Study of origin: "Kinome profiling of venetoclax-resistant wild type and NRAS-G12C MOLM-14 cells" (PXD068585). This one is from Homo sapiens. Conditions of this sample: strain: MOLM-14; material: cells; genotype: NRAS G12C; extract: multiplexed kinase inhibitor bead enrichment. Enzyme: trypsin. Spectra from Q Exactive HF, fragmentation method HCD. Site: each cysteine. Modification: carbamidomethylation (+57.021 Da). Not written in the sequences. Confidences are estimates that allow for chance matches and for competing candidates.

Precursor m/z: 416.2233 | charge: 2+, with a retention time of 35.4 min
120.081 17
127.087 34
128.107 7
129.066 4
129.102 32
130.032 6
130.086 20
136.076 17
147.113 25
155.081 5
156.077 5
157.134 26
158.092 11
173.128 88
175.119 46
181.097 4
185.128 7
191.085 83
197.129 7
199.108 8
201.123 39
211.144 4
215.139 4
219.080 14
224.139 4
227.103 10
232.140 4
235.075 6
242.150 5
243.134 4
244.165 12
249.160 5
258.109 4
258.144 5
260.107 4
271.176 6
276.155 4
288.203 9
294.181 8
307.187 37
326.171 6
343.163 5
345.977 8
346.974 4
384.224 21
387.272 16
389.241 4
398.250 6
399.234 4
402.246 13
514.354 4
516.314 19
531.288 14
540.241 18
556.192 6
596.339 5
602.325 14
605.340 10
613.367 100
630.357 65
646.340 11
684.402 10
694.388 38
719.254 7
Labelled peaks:
y1	175.119
y2	288.203
y3	387.272
y4	516.314
y5	613.367
y5^2	307.187
y6	684.402
b2	219.080
y1-17	158.092
y2-17	271.176
y5-17	596.339
b2-64	155.081
a2	191.085
p-64^2	384.224
internal PEV	326.171
Candidates, best first:
1) M(+15.99)APEVIR	possible, 50%
2) M(+15.99)APEVLR	possible, 50%
Mass alone cannot separate the I and L versions.
Neutral mass: 830.432 Da